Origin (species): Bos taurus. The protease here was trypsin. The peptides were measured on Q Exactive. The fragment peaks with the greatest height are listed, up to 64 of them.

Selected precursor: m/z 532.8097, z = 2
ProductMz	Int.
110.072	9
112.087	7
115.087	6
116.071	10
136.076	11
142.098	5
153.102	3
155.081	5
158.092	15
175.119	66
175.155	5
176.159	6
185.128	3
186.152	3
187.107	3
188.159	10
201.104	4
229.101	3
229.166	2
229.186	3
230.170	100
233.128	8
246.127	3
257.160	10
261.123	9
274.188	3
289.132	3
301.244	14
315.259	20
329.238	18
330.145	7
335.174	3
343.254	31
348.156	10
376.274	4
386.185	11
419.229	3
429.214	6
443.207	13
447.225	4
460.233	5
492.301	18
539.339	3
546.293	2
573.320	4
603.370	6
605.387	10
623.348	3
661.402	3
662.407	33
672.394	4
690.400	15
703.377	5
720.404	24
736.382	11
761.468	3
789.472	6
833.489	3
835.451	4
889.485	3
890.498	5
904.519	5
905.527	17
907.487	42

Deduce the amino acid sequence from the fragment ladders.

For the precursor at m/z 532.8097 in charge state 2+, the neutral mass is 1063.605 Da.

The y series goes from the C-terminus, and its starting value is water plus a proton (19.018):
y1 175.119: +156.101 = R
y? 460.233: +285.114 = a stretch that the mass alone does not identify
y? 573.320: +113.087 = L/I
y? 736.382: +163.062 = Y
End of the y ladder to MH+: 328.23 = V with the terminal +229.16

From the N-terminus, the b series, with one proton (1.007) as its origin:
b1 329.238: +328.231 = V with the terminal +229.16
b2 492.301: +163.063 = Y
b3 605.387: +113.086 = L/I
b4 662.407: +57.020 = G
b6 890.498: +228.091 = tentatively M + P, or N + N, order unknown
Step from the final b ion to the whole peptide (MH+ - H2O): 156.10 = R

These singly charged ions give only part of the sequence: (tmt)-VYLG(228.091 Da)R. L = Leu or Ile.

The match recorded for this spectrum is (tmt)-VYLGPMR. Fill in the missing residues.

Gap 228.091 -> PM (228.093)
Its calculated mass is 1063.605 Da, and the precursor gives 1063.605.

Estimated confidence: very high
Ions assigned: 112.087: R-NH3 immonium, 136.076: Y immonium, 158.092: y(1)-NH3, 175.119: y(1), 230.170: cleaved tag, 289.132: y(2)-NH3, 301.244: a(1), 329.238: b(1), 386.185: y(3)-NH3, 443.207: y(4)-NH3, 460.233: y(4), 492.301: b(2), 573.320: y(5), 605.387: b(3), 662.407: b(4), 736.382: y(6), 890.498: b(6)
Probable second peptide in the scan: (tmt)-LPYSVVR (2+), giving 274.188: y(2), 603.370: b(3), 623.348: y(5), 690.400: b(4), 720.404: y(6), 789.472: b(5)